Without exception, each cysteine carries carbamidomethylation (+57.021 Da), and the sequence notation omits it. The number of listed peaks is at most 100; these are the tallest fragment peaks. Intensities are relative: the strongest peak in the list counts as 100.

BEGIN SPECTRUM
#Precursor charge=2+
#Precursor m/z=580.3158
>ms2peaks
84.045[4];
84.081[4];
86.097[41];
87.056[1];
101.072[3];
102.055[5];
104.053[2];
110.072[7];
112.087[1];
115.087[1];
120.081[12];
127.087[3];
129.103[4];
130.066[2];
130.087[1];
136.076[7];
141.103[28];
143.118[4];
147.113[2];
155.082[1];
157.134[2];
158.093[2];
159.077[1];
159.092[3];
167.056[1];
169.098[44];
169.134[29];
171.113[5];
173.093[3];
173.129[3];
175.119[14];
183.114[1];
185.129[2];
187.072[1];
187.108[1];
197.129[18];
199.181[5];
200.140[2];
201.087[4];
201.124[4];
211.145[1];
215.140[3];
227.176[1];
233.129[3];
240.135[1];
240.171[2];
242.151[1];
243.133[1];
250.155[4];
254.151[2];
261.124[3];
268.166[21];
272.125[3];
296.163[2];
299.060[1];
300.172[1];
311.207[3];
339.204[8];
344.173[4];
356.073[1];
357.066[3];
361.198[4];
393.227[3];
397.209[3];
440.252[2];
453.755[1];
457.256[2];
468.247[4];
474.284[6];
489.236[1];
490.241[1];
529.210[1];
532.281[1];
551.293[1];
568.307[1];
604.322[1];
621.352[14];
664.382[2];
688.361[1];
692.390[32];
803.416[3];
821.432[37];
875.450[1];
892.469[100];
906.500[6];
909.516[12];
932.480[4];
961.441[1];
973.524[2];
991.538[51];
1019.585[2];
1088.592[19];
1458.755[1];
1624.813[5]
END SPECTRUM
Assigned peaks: 175.12 [y1] | 361.20 [y2] | 474.28 [y3] | 621.35 [y4] | 692.39 [y5] | 821.43 [y6] | 892.47 [y7] | 991.54 [y8] | 1088.59 [y9] | 169.10 [b2] | 268.17 [b3] | 339.20 [b4] | 468.25 [b5] | 158.09 [y1-NH3] | 344.17 [y2-NH3] | 457.26 [y3-NH3] | 604.32 [y4-NH3] | 803.42 [y6-H2O] | 875.45 [y7-NH3] | 973.52 [y8-H2O] | 250.16 [b3-H2O] | 141.10 [a2] | 240.17 [a3] | 311.21 [a4] | 440.25 [a5] | 143.12 [VA-CO internal] | 169.13 [PV-CO internal] | 171.11 [VA internal] | 173.09 [AE-CO internal] | 197.13 [PV internal] | 201.09 [AE internal] | 272.13 [AEA internal] | 300.17 [LW internal] | 397.21 [PVAE internal] | 84.05 [E-H2O immonium] | 86.10 [L/I immonium] | 102.06 [E immonium] | 112.09 [R-NH3 immonium] | 120.08 [F immonium] | 159.09 [W immonium]
Suggested sequence: APVAEAFLWR
Reliability: 0.99
Modifications: none | Theoretical neutral mass: 1158.6186 Da | Precursor mass error: -1.3 ppm | Explained intensity: 80% | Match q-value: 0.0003 | Residues the ladder does not order: none

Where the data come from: Derived from Enterobacter cloacae. The peptides result from digestion with trypsin. Instrument = Q Exactive Plus. Peaks come from MaxQuant's processed lists, in which most multiply charged fragments are given as 1+.